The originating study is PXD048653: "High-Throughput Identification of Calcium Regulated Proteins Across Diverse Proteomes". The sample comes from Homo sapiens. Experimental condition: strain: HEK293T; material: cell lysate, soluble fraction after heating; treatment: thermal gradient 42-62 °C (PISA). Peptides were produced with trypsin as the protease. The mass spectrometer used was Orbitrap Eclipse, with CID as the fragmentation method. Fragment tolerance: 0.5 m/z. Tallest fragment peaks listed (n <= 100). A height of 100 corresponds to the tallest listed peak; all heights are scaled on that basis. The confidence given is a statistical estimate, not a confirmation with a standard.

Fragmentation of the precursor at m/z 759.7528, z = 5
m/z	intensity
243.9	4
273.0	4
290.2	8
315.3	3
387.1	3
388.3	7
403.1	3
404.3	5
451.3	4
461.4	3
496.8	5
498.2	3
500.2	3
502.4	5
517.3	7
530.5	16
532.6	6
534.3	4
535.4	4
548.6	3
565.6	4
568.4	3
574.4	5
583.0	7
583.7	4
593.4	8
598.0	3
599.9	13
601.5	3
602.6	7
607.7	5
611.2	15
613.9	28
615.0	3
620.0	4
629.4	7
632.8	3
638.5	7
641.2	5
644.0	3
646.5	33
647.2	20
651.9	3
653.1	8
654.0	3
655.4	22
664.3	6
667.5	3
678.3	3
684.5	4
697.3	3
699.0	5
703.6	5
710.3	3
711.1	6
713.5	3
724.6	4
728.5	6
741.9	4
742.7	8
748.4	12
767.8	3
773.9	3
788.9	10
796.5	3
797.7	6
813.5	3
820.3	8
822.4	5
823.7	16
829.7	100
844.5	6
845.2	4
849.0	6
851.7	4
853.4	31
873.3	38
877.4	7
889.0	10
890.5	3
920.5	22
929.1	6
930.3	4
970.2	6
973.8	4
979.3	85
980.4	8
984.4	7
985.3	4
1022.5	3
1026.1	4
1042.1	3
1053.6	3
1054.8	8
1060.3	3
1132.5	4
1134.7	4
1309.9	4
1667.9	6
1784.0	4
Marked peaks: 829.7 y23(3+) | 979.3 y21(2+) | 873.3 y19(2+) | 646.5 b5 or b8-H2O(2+) | 853.4 y8 | 655.4 b8(2+) | 647.2 y21-H2O(3+) | 823.7 y23-H2O(3+) | 290.2 y2 | 1054.8 b13(2+) | 984.4 y9 | 404.3 b3 | 985.3 y9 iso1
Top hit: NEC(cam)NQC(cam)K(tmtpro)APK(tmtpro)PDGPGGGPGGSHMGGNYGDDR (0.99)
Elemental formula: C142[13C]14H242N46[15N]4O54S3
Source protein: RNA-binding protein FUS (FUS, P35637)
Protein positions: 442-472
Observed mass: 3793.728 Da
Residues whose order the peaks leave open: N1-C3, N4-A8, P9-K10, P11-D12, P14-H22, G24-D29, D30-R31